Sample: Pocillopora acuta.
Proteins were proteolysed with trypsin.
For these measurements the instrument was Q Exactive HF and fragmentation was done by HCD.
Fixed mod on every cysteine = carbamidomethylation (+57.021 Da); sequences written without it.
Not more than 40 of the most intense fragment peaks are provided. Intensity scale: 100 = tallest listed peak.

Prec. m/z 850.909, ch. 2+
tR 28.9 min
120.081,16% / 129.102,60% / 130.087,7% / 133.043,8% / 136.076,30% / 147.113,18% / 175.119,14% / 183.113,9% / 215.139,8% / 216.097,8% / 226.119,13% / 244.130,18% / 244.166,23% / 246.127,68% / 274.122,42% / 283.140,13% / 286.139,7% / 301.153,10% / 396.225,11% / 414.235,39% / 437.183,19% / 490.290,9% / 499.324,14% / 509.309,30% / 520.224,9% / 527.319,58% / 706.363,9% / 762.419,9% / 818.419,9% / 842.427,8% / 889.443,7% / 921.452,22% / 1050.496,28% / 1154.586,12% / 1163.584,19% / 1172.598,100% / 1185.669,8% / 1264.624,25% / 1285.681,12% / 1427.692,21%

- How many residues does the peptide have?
  Number of residues: 14.

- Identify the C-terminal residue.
  Residue: lysine (K).

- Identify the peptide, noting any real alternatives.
    CLYTLESQTDTEIK - 99%

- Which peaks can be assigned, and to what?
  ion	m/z
a2	246.13
y1-H2O	129.10
b2	274.12
immonium Y	136.08
y9	1050.50
y11	1264.62
y8	921.45
y12	1427.69
y10	1163.58
b3	437.18
y1	147.11
y4	490.29
y6	706.36
b4-H2O	520.22
a1	133.04
y1-NH3	130.09